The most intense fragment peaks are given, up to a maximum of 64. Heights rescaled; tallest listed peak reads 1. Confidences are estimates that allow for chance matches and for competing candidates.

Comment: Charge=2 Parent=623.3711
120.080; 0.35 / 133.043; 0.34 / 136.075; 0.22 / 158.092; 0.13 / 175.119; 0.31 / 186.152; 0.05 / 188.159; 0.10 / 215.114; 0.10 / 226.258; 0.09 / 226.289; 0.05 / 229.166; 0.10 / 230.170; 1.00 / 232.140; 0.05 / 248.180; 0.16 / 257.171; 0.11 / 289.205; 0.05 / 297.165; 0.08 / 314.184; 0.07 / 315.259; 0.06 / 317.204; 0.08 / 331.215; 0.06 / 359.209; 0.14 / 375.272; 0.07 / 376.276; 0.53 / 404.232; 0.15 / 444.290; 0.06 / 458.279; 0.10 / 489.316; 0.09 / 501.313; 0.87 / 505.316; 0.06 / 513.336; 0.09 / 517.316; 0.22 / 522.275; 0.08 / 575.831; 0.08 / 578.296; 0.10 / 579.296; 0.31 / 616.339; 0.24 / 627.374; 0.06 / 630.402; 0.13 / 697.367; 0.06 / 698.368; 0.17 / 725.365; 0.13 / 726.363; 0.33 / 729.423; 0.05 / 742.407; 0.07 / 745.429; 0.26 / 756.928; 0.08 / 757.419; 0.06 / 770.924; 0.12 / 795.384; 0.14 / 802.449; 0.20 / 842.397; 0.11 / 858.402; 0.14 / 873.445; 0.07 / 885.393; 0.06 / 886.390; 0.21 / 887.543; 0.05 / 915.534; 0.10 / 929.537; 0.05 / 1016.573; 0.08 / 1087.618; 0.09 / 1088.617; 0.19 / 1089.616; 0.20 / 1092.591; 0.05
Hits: {"[TMT6plex]-SSLIN[Deamidated]GLVGR": 0.99}
PTMs: a TMT 6/10/11-plex tag on the N-terminus and deamidation on N5
Theoretical neutral mass: 1244.7291 Da
Error: -1.2 ppm
Bond coverage: 9 of 9
Protein: Guanine nucleotide-binding protein-like 1 (GNL1, P36915)
Position in protein: 374-383
Protein's organism: Homo sapiens
Measured neutral mass: 1244.728 Da
Order not fixed by the main ion series: none
Marked peaks: 230.170 [cleaved tag]; 501.313 [y5+]; 175.119 [y1+]; 745.429 [b5+]; 616.339 [y6+]; 517.316 [b3+]; 802.449 [b6+]; 404.232 [b2+]; 630.402 [b4+]; 158.092 [y1-NH3+]; 215.114 [y2-NH3+]; 915.534 [b7+]; 317.204 [b1+]; 314.184 [y3-NH3+]; 444.290 [y4+]; 232.140 [y2+]; 729.423 [y7+]; 887.543 [a7+]; 929.537 [y9+]; 289.205 [a1+]

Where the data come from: Species of origin: Homo sapiens. Conditions of this sample: strain: SaOS-2; material: osteosarcoma cells; tmt mix: MST4 overexpression and empty vector control, three replicates each. The sample was digested using trypsin. Fragmentation was carried out by HCD, with Orbitrap Fusion as the instrument.